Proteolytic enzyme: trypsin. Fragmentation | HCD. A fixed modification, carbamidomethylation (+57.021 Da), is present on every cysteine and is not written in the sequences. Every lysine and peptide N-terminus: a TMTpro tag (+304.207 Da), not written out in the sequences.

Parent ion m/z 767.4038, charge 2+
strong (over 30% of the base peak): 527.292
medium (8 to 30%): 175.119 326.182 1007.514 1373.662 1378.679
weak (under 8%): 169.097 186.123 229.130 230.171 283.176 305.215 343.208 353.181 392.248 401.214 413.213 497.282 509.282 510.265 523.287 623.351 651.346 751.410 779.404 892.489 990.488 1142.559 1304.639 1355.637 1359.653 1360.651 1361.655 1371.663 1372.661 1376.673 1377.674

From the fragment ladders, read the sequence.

The precursor at m/z 767.4038 with charge 2+ has a neutral mass of 1532.793 Da.

y series, C-terminal residue first, counted from water plus a proton (19.018):
y1 175.119: +156.101 = R
y3 343.208: +168.089 = a gap that may be A + P (this step gives no order)
y5 527.292: +184.084 = a gap that may be P + S (this step gives no order)
y(n) 1142.559: +615.267 = a gap (residues unknown)
What remains between the final y ion and the whole peptide (MH+)? 391.24 = S with the terminal +304.21

b-ion series, N-terminus onward, starting at 1.007 (a proton):
b1 392.248: +391.241 = S with the terminal +304.21
b2 523.287: +131.039 = M
b3 651.346: +128.059 = Q
b4 779.404: +128.058 = Q
b5 892.489: +113.085 = L/I
b6 1007.514: +115.025 = D

That gives SMQQLD[gap 184.084][gap 168.089]R; these steps do not settle the rest. Each L may be isoleucine.

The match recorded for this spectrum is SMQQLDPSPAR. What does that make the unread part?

Gap 184.084 -> PS (184.085)
Gap 168.089 -> PA (168.090)
Total: 1532.794 Da calculated, 1532.793 Da from the precursor.

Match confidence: confident
What each peak is: 175.119 y1; 343.208 y3; 527.292 y5; 1142.559 y10; 392.248 b1; 523.287 b2; 651.346 b3; 779.404 b4; 892.489 b5; 1007.514 b6; 229.130 y2-NH3; 326.182 y3-NH3; 413.213 y4-NH3; 509.282 y5-H2O; 510.265 y5-NH3; 990.488 b6-NH3; 623.351 a3; 751.410 a4; 169.097 internal PA; 353.181 internal PSPA; 305.215 whole tag